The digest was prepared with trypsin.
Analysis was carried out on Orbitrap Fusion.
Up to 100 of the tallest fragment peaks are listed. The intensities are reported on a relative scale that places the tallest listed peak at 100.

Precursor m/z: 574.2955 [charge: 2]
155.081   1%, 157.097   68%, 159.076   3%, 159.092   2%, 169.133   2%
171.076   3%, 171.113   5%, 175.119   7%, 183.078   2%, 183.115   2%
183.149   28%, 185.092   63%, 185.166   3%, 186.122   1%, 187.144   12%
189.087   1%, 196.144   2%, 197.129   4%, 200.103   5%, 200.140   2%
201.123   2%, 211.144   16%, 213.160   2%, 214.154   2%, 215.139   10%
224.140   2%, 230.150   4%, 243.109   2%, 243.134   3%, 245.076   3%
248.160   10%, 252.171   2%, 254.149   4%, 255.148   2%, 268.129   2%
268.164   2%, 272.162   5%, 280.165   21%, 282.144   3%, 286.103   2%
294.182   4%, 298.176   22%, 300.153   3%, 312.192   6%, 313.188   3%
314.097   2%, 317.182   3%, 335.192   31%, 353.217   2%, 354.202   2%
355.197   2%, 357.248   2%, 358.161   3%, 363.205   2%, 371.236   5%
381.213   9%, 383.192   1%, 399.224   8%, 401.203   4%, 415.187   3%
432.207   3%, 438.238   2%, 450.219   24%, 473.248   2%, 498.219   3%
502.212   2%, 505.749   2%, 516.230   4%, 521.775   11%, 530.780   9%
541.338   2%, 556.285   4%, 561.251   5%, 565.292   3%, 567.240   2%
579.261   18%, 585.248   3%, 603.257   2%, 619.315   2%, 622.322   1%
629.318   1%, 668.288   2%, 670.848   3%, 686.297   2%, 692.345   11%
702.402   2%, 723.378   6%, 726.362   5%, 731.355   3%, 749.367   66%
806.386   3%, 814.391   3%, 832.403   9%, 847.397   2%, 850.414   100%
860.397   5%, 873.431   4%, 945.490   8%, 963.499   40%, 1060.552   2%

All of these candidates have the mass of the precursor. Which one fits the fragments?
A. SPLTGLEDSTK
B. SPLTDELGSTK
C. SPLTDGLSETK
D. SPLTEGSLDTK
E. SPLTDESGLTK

It is A, SPLTGLEDSTK.

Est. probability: 99%
Fragment ions: 248.160 is y(2)+ | 335.192 is y(3)+ | 450.219 is y(4)+ | 579.261 is y(5)+ | 692.345 is y(6)+ | 749.367 is y(7)+ | 850.414 is y(8)+ | 963.499 is y(9)+ | 1060.552 is y(10)+ | 530.780 is y(10)++ | 185.092 is b(2)+ | 298.176 is b(3)+ | 399.224 is b(4)+ | 230.150 is y(2)-H2O+ | 317.182 is y(3)-H2O+ | 432.207 is y(4)-H2O+ | 561.251 is y(5)-H2O+ | 731.355 is y(7)-H2O+ | 832.403 is y(8)-H2O+ | 945.490 is y(9)-H2O+ | 473.248 is y(9)-H2O++ | 521.775 is y(10)-H2O++ | 280.165 is b(3)-H2O+ | 381.213 is b(4)-H2O+ | 438.238 is b(5)-H2O+ | 157.097 is a(2)+ | 565.292 is p-H2O++ | 159.076 is int TG | 171.076 is int ST-H2O | 171.113 is int GL | 183.149 is int PL-CO | 187.144 is int LT-CO | 189.087 is int ST | 197.129 is int LT-H2O | 211.144 is int PL | 215.139 is int LT | 243.134 is int LE | 245.076 is int ED | 254.149 is int LTG-H2O | 272.162 is int LTG | 282.144 is int GLE-H2O | 294.182 is int PLT-H2O | 300.153 is int GLE | 312.192 is int PLT | 358.161 is int LED | 401.203 is int TGLE